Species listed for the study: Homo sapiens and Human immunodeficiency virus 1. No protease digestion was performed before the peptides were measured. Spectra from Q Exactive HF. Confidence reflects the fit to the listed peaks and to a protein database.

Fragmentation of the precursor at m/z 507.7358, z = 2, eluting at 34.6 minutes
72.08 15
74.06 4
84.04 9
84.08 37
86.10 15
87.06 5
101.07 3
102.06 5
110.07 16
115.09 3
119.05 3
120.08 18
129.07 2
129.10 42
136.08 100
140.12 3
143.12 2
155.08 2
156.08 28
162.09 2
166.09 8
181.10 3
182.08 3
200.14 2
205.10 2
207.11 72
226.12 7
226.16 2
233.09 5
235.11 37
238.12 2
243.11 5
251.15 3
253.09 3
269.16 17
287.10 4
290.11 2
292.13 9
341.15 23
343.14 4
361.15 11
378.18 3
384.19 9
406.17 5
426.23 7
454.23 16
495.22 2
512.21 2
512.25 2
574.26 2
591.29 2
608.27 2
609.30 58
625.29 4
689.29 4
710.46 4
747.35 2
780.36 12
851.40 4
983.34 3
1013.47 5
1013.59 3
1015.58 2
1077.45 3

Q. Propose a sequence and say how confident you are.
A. YAGNPQDIH - firm, 99%

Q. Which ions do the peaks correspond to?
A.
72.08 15 ?
74.06 4 ?
84.04 9 imm Q-NH3
84.08 37 ?
86.10 15 imm L/I
87.06 5 imm N
101.07 3 imm Q
102.06 5 ?
110.07 16 imm H
115.09 3 ?
119.05 3 ?
120.08 18 ?
129.07 2 int. AG
129.10 42 ?
136.08 100 imm Y
140.12 3 ?
143.12 2 ?
155.08 2 ?
156.08 28 y(1)+
162.09 2 ?
166.09 8 ?
181.10 3 ?
182.08 3 ?
200.14 2 ?
205.10 2 ?
207.11 72 a(2)+
226.12 7 int. PQ
226.16 2 ?
233.09 5 ?
235.11 37 b(2)+
238.12 2 ?
243.11 5 int. AGN
251.15 3 y(2)-H2O+
253.09 3 ?
269.16 17 y(2)+
287.10 4 ?
290.11 2 ?
292.13 9 b(3)+
341.15 23 int. PQD
343.14 4 ?
361.15 11 ?
378.18 3 a(4)+
384.19 9 y(3)+
406.17 5 b(4)+
426.23 7 ?
454.23 16 int. PQDI
495.22 2 y(4)-NH3+
512.21 2 ?
512.25 2 y(4)+
574.26 2 ?
591.29 2 y(5)-H2O+
608.27 2 ?
609.30 58 y(5)+
625.29 4 ?
689.29 4 ?
710.46 4 ?
747.35 2 ?
780.36 12 y(7)+
851.40 4 y(8)+
983.34 3 ?
1013.47 5 ?
1013.59 3 ?
1015.58 2 ?
1077.45 3 ?

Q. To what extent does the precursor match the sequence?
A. A theoretical m/z of 507.7356 puts the error at +0.4 ppm.